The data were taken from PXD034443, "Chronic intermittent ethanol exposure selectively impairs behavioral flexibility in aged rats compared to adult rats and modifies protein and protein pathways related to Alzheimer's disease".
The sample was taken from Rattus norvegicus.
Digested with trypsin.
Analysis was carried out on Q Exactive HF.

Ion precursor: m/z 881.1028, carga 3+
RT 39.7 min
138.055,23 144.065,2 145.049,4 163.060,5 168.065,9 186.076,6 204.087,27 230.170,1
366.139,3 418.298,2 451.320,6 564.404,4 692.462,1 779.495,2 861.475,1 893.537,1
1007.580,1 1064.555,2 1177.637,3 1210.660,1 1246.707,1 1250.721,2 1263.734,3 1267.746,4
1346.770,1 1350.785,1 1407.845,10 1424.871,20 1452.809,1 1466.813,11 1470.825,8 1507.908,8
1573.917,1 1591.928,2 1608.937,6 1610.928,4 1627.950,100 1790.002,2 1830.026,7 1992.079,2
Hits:
- [TMTpro]-LN[Glycan:HexNAc2Hex5]NSQIK[TMTpro] - 0.90
Theoretical neutral mass: 2640.2873 Da | Share of listed intensity explained: 69% | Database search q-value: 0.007 | Taxon: Rattus norvegicus | Neutral mass: 2640.287 Da
Explained peaks: 1627.950 is Y1, 204.087 is HexNAc oxonium, 138.055 is HexNAc fragment oxonium, 1424.871 is Y0, 168.065 is HexNAc-2H2O oxonium, 186.076 is HexNAc-H2O oxonium, 451.320 is y1, 564.404 is y2, 366.139 is HexHexNAc oxonium, 418.298 is b1, 144.065 is HexNAc fragment oxonium, 779.495 is y4, 692.462 is y3, 893.537 is y5, 1007.580 is y6, 861.475 is b5